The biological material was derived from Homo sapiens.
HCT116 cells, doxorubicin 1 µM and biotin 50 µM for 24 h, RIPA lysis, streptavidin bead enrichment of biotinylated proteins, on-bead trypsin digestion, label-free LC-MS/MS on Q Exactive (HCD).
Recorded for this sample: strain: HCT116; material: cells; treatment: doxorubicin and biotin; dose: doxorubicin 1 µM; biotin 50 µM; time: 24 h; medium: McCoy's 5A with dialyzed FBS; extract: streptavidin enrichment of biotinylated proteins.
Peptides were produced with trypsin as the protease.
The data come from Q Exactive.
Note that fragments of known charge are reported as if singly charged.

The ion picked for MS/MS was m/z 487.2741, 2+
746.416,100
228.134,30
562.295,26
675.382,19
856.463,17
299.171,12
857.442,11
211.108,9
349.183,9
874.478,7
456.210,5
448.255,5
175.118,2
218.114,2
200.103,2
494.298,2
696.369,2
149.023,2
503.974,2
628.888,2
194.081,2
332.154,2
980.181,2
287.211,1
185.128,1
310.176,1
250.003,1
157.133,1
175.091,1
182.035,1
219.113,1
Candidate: VQAINVSSR (prob. 99%)
Modified residues: none | Molecular formula: C40H72N14O14 | Error: -1.6 ppm | Share of listed intensity explained: 90% | Bonds covered: 7 of 8 | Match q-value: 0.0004 | Protein's organism: Homo sapiens | Residues the ladder does not order: none
Fragment annotation: 746.416 (y7), 228.134 (b2), 562.295 (y5), 675.382 (y6), 856.463 (y8-H2O), 299.171 (b3), 857.442 (y8-NH3), 211.108 (b2-NH3), 349.183 (y3), 874.478 (y8), 448.255 (y4), 175.118 (y1), 200.103 (int(QA)), 332.154 (y3-NH3), 185.128 (int(AI)), 157.133 (int(AI-CO))